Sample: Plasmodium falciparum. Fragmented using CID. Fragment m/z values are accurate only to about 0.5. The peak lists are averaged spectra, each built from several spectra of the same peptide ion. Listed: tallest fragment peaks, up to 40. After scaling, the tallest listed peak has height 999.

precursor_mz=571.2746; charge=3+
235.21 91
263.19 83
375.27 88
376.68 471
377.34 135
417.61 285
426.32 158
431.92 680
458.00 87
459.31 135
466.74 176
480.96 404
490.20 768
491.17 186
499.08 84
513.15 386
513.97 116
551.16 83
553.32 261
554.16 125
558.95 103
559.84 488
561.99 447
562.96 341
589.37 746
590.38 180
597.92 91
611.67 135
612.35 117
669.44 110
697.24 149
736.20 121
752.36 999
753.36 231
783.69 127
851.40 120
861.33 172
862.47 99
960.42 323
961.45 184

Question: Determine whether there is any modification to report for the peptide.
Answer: Yes - phosphorylation on T3.

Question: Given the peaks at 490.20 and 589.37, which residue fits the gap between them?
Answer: The difference is 99.17, which corresponds to valine (V), residue mass 99.07.

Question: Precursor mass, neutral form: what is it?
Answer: In daltons, 1710.802, from (m/z − 1.00728) × 3.

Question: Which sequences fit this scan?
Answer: IQT[Phospho]KYFVYVDNNK (95%)

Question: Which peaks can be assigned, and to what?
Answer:
y6+ 752.36
y4+ 490.20
y5+ 589.37
b7-H3PO4++ 431.92
y6++ 376.68
b8++ 561.99
b7++ 480.96
b8-H3PO4++ 513.15
b7+ 960.42
b8-H2O++ 553.32
y6+ M+1 753.36
y4+ M+1 491.17
b7+ M+1 961.45
y5+ M+1 590.38
b6+ 861.33
y7++ 426.32
b5-NH3+ 697.24
b9++ 611.67
b12++ 783.69
y11++ 736.20
y7+ 851.40
b10++ 669.44
y3+ 375.27
b4+ 551.16

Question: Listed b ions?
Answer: b4, b6, b7, b8, b9, b10 and b12.

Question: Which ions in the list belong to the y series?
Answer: y3, y4, y5, y6, y7 and y11.